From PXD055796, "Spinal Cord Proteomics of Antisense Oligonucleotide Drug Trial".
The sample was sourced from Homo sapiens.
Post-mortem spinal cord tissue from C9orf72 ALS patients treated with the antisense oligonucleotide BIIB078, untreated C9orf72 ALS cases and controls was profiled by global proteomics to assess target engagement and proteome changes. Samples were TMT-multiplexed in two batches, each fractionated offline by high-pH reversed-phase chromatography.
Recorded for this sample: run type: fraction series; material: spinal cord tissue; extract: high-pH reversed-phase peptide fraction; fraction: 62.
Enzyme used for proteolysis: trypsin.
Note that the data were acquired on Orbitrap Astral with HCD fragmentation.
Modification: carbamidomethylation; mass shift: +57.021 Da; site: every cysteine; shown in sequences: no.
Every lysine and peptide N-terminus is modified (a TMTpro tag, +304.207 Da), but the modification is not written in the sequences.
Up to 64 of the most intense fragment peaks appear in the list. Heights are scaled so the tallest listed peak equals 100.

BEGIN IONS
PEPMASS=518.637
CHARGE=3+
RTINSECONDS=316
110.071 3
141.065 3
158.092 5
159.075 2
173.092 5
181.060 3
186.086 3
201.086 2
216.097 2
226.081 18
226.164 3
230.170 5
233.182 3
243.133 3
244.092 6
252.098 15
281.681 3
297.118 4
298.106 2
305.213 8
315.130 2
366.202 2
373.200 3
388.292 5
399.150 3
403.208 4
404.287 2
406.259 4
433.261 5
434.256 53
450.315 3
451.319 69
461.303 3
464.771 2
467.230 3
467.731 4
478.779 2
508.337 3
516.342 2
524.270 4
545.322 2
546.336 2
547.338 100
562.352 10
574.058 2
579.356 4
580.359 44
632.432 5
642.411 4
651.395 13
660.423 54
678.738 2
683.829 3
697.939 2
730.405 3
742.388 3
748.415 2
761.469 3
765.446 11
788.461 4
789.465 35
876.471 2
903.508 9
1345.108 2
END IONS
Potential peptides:
#1 ELLENAEK: 0.80
#2 EIIENAEK: 0.20
Fragment annotation, assuming the first: 158.09: NA-CO internal, 173.09: AE-CO internal, 186.09: NA internal, 201.09: AE internal, 216.10: EN-CO internal, 226.08: EN-H2O internal, 226.16: y_1++, 243.13: LE internal, 244.09: EN internal, 281.68: y_2-H2O++, 297.12: ENA-H2O internal, 305.21: intact tag, 315.13: ENA internal, 406.26: a_1, 434.26: b_1, 451.32: y_1, 547.34: b_2, 562.35: y_2-H2O, 580.36: y_2, 632.43: a_3, 642.41: b_3-H2O, 651.40: y_3, 660.42: b_3, 748.42: y_4-NH3, 761.47: a_4, 765.45: y_4, 789.47: b_4, 876.47: y_5-H2O, 903.51: b_5